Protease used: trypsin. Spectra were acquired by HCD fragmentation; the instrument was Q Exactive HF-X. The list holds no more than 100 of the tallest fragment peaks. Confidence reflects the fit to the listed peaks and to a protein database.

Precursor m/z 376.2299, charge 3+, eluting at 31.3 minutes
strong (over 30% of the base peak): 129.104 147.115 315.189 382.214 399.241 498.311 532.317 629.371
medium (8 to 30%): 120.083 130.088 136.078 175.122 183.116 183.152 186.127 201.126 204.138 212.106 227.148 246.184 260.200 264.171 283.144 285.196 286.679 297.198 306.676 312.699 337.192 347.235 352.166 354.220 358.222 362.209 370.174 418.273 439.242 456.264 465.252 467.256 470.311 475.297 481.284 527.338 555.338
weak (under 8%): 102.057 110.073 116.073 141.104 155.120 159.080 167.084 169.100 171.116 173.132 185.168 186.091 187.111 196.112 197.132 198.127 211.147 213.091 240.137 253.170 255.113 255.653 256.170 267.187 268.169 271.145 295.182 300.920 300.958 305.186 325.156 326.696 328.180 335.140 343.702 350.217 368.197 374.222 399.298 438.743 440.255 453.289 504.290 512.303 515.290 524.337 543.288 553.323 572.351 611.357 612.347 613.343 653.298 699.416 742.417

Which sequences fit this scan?
KGVNVPNASIK
Conf.: confident

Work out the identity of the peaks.
b(4)-NH3 = 382.214; y(6) = 629.371; y(1)-H2O = 129.104; b(4) = 399.241; y(1) = 147.115; y(6)^2 = 315.189; b(5) = 498.311; y(5) = 532.317; y(1)-NH3 = 130.088; int PNA = 283.144; y(4) = 418.273; int PN = 212.106; y(3) = 347.235; y(4)-NH3^2 = 201.126; b(5)-NH3 = 481.284; b(3) = 285.196; b(2) = 186.127; y(2) = 260.200; y(6)-NH3^2 = 306.676; y(6)-NH3 = 612.347; y(5)-NH3 = 515.290; b(2)-NH3 = 169.100; b(3)-H2O = 267.187; int GVN = 271.145; int NA = 186.091; y(6)-H2O = 611.357; int VP = 197.132; b(3)-NH3 = 268.169; int AS = 159.080

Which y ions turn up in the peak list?
y1, y2, y3, y4, y5 and y6.

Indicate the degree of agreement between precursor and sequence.
The calculated value is m/z 376.2241, and the resulting error is +15.3 ppm.